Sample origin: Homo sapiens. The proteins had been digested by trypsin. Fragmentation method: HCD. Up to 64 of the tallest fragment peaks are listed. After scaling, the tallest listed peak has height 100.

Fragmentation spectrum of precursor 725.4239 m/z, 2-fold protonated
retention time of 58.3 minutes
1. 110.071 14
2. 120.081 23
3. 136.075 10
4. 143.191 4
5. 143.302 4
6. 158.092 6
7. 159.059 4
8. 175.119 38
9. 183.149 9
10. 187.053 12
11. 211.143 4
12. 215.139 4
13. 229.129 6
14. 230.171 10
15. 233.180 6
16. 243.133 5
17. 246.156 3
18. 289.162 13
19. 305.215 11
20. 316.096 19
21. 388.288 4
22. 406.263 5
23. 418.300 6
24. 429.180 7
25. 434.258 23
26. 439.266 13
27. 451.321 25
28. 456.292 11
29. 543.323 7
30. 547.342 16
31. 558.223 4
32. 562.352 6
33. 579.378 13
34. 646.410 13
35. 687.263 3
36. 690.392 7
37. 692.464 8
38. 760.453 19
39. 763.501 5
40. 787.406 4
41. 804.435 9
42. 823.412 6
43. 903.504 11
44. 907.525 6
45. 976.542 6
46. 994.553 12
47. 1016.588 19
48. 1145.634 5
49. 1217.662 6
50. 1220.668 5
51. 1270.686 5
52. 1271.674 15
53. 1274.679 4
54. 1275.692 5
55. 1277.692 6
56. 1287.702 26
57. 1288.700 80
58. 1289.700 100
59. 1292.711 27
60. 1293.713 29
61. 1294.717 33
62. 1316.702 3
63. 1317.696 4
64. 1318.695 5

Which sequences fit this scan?
[+304.2071]-EIVNFSPIAR (0.99)

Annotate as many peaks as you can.
175.119: y1
246.156: y2
456.292: y4
543.323: y5
690.392: y6
804.435: y7
903.504: y8
1016.588: y9
434.258: b1
547.342: b2
646.410: b3
760.453: b4
907.525: b5
994.553: b6
158.092: y1-17
229.129: y2-17
439.266: y4-17
787.406: y7-17
976.542: b6-18
406.263: a1
120.081: imm F
305.215: intact tag

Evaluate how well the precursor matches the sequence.
+1.4 ppm, based on a calculated m/z of 725.4229.

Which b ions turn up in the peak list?
b1, b2, b3, b4, b5 and b6.

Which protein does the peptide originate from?
Mitogen-activated protein kinase 13 (MAPK13, O15264), residues 345 to 354.

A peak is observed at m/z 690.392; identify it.
The identity of the m/z 690.392 peak is y6: the last 6 residues (FSPIAR), charge 1+.